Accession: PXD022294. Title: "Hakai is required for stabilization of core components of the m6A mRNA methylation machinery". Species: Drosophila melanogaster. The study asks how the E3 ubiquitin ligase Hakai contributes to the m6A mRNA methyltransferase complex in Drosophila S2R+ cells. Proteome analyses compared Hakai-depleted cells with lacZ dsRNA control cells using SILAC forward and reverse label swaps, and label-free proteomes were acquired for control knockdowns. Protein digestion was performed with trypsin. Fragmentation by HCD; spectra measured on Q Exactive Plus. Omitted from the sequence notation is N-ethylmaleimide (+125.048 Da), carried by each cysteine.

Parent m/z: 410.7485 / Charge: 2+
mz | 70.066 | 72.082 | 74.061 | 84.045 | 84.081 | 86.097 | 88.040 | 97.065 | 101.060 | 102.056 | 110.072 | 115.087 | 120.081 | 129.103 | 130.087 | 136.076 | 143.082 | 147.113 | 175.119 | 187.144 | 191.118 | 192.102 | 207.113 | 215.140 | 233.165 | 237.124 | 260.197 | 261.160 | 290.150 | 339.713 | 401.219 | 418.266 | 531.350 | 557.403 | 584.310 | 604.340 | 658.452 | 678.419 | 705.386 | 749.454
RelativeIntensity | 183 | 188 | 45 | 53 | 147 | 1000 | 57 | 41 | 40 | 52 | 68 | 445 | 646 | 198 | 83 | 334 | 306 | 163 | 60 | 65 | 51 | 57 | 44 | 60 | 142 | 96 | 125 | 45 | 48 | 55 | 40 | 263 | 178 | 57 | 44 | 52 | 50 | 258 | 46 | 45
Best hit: AAFIASIK (very high)
PTMs: none
Elemental formula: C39H65N9O10
Theoretical neutral mass: 819.4854 Da
Matched intensity: 70%
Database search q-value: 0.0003
Neutral mass: 819.482 Da
Order not shown by the fragments: A5-S6
Fragment ions: 84.081 (imm K-NH3); 86.097 (imm L/I); 115.087 (a2); 120.081 (imm F); 129.103 (y1-H2O); 130.087 (y1-NH3); 143.082 (b2); 147.113 (y1); 233.165 (internal FI-CO); 260.197 (y2); 261.160 (internal FI); 290.150 (b3); 339.713 (y6++); 418.266 (y4); 531.350 (y5); 678.419 (y6); 749.454 (y7)